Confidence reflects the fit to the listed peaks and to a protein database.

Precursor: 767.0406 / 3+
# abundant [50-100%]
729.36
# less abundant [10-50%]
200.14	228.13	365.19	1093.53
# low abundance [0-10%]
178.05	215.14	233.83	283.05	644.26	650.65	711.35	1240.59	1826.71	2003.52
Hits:
  [Carbamidomethyl]-GLIVHQGTDDFTTQPTGNAGGR, unlikely
Fragment matches:
200.14  a2
228.13  b2
365.19  y8^2
711.35  y8-18
729.36  y8
1093.53  b10
1240.59  b11

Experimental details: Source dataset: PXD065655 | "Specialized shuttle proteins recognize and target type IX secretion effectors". Biological source: Flavobacterium johnsoniae. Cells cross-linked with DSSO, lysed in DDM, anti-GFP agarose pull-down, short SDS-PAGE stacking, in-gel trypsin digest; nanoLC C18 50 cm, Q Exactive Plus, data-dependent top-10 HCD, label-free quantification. The sample: strain: CJ1827 (streptomycin-resistant derivative of ATCC 17061); material: cell lysate; medium: Casitone Yeast Extract (CYE); extract: anti-GFP co-immunoprecipitation after DSSO cross-linking. The peptides result from digestion with trypsin. Measurements were performed with Q Exactive Plus as the instrument. Multiply charged fragments may be listed at their singly charged m/z, since the data were charge-deconvoluted.